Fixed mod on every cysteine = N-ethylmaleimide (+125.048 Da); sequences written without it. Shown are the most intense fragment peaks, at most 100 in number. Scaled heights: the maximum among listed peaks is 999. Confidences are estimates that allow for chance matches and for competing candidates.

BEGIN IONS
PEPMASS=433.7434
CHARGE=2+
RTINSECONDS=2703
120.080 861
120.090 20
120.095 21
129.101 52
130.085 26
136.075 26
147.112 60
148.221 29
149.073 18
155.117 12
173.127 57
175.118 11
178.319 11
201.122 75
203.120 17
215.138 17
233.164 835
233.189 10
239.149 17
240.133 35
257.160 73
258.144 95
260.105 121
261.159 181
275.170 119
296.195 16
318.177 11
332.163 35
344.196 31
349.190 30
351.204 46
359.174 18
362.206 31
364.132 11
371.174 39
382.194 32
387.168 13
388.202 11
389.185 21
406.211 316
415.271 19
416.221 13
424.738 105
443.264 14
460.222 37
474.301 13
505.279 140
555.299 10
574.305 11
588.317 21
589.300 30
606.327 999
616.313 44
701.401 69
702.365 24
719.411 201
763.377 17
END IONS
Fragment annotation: y1 147.112, y2 275.170, y3 406.211, y4 505.279, y5 606.327, y6 719.411, b2 261.159, b3 362.206, y1-H2O 129.101, y1-NH3 130.085, y2-H2O 257.160, y2-NH3 258.144, y3-H2O 388.202, y3-NH3 389.185, y5-H2O 588.317, y5-NH3 589.300, y6-H2O 701.401, y6-H2O++ 351.204, b3-H2O 344.196, b4-H2O 443.264, b5-H2O 574.305, b6-H2O 702.365, a2 233.164, parent-H2O++ 424.738, internal-TV-CO 173.127, internal-TV 201.122, internal-LT 215.138, internal-MQ 260.105, internal-TVM 332.163, internal-VMQ 359.174, internal-TVMQ 460.222, imm F 120.080
Top hit: FLTVMQK (high, 99%)
Modifications: none; Precursor mass error: -1.1 ppm; Observed mass: 865.472 Da

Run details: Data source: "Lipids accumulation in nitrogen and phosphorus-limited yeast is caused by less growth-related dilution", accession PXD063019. The study covers Yarrowia lipolytica and Rhodotorula toruloides. Sample details: strain: IFO0880; material: cells; method: label-free data-dependent acquisition, Orbitrap Fusion Lumos. The peptides come from proteins digested with trypsin. The method of fragmentation was HCD.